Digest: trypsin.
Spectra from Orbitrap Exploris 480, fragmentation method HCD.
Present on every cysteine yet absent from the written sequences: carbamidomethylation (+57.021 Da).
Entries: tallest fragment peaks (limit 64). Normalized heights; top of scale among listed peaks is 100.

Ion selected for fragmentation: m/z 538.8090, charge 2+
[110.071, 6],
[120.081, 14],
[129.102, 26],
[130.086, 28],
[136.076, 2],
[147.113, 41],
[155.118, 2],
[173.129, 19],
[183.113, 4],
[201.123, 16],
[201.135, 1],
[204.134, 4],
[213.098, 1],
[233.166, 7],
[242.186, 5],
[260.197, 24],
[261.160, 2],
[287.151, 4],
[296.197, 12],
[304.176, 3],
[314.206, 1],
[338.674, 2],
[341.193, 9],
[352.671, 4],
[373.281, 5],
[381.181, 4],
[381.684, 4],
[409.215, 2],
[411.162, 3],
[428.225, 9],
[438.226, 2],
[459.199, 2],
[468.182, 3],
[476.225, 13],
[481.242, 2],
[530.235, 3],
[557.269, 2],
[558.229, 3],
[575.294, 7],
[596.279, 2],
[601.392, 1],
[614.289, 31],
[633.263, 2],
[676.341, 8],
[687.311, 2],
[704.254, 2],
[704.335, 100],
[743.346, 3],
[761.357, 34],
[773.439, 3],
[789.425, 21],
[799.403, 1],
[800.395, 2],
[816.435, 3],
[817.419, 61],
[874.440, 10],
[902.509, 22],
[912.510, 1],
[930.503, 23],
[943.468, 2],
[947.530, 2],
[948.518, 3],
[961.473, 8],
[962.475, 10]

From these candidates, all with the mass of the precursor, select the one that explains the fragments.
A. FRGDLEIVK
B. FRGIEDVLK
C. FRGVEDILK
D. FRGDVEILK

FRGDVEILK, candidate D. The b and y ion matches total 6 for A, 7 for B, 10 for C and 13 for D.

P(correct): 0.99
Peak identities: imm. F (120.081), y1-H2O+ (129.102), y1-NH3+ (130.086), y1+ (147.113), y2-H2O+ (242.186), y2+ (260.197), b2-NH3+ (287.151), b2+ (304.176), b6++ (352.671), y3+ (373.281), b7++ (409.215), RGDV internal (428.225), b4-NH3+ (459.199), b4+ (476.225), b5+ (575.294), y5+ (601.392), a6+ (676.341), b6-NH3+ (687.311), b6+ (704.335), y7+ (773.439), a7+ (789.425), b7-H2O+ (799.403), b7-NH3+ (800.395), b7+ (817.419), a8+ (902.509), b8+ (930.503)